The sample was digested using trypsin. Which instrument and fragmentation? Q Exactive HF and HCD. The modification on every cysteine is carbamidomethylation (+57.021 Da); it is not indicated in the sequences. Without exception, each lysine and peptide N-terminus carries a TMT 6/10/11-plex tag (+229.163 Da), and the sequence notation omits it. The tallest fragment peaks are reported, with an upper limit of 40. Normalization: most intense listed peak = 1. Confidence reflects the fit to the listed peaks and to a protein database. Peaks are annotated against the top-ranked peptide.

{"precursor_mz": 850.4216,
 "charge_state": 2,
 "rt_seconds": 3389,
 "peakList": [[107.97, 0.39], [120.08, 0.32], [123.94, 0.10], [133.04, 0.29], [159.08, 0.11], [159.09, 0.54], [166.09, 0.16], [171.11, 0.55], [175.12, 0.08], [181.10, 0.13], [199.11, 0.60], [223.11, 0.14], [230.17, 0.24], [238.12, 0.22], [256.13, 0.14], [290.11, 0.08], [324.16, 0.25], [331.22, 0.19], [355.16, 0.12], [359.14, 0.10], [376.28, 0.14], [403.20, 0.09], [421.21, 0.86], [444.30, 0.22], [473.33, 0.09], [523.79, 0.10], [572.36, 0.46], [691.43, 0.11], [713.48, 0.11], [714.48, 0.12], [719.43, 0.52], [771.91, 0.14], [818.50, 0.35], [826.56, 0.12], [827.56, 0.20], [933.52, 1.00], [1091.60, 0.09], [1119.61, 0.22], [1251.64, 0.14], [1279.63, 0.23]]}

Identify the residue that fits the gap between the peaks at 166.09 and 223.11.
A gap of 57.02 fits glycine (G), residue mass 57.02.

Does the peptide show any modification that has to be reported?
No reportable modification.

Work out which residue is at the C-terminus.
The residue is phenylalanine (F).

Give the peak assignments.
120.08 → imm. F
133.04 → imm. C(cam)
159.08 → internal-TG
159.09 → imm. W
166.09 → y1
171.11 → internal-PT-28
181.10 → internal-PT-18
199.11 → internal-PT
223.11 → y2
230.17 → intact tag
238.12 → internal-PTG-18
256.13 → internal-PTG
324.16 → y3
331.22 → b1
359.14 → internal-CPT
403.20 → y4-18
421.21 → y4
444.30 → b2
572.36 → b3
691.43 → a4
719.43 → b4
818.50 → b5
933.52 → b6
1091.60 → a7
1119.61 → b7
1251.64 → a8
1279.63 → b8

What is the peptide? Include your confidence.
{"TIQFVDWCPTGF": "99%"}